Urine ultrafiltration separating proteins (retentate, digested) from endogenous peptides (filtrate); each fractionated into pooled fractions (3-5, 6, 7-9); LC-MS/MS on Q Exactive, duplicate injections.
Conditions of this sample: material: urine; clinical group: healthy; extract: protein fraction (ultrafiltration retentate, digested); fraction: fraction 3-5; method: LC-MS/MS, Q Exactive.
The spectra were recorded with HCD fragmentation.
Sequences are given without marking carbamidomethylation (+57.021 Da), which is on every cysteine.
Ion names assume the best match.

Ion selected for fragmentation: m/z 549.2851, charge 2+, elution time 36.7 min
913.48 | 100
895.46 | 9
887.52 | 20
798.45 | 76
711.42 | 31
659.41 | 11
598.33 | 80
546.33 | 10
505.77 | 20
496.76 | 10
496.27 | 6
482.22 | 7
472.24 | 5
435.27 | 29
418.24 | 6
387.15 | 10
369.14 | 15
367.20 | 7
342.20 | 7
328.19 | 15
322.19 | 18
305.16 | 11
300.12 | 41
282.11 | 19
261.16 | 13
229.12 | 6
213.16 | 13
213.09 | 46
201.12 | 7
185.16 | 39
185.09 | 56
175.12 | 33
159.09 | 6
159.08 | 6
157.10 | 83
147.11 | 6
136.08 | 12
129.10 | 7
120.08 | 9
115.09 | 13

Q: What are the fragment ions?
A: 120.08 [immonium F] | 136.08 [immonium Y] | 157.10 [a2] | 175.12 [y1] | 185.09 [b2] | 201.12 [internal SL] | 213.09 [internal PD] | 282.11 [b3-H2O] | 300.12 [b3] | 305.16 [y2-NH3] | 322.19 [y2] | 369.14 [b4-H2O] | 387.15 [b4] | 418.24 [y3-NH3] | 435.27 [y3] | 482.22 [b5-H2O] | 496.76 [y8-H2O++] | 505.77 [y8++] | 598.33 [y4] | 711.42 [y5] | 798.45 [y6] | 895.46 [y7-H2O] | 913.48 [y7]

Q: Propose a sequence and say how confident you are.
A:
#1 SPDSLYLFR | almost certain

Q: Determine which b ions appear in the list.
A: b2, b3 and b4.